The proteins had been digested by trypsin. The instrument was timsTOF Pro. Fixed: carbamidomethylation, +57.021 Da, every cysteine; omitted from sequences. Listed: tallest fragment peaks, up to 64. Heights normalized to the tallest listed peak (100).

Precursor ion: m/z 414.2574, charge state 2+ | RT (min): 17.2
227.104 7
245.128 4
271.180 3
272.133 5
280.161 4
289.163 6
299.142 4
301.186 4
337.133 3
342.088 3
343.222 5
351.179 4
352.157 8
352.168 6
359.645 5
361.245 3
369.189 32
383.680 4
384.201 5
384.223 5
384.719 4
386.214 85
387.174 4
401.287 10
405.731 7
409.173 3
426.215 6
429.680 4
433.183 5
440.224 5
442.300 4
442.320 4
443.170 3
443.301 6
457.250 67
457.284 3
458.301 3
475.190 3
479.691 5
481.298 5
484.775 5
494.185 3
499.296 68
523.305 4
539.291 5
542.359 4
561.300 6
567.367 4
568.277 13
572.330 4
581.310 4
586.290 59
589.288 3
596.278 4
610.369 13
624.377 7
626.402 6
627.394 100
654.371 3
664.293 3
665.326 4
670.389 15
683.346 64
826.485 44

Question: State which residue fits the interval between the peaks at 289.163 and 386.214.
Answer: That is a gap of 97.051, so it matches proline (P) (residue mass 97.053).

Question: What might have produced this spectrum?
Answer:
1) SLKLPNR [98%]

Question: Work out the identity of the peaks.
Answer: y(2) at 289.163 | y(3) at 386.214 | y(4) at 499.296 | y(5) at 627.394 | b(4) at 442.300 | y(2)-NH3 at 272.133 | y(3)-NH3 at 369.189 | y(5)-NH3 at 610.369

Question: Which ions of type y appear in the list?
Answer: y2, y3, y4 and y5.

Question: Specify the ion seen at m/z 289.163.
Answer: The peak at m/z 289.163 is y(2): the last 2 residues (NR), charge 1+.

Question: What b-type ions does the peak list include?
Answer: b4.

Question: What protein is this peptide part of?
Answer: Old yellow enzyme (OYE)-family NADH:flavin oxidoreductase (CCNA_02213, A0A0H3C8H7), residues 14 to 20.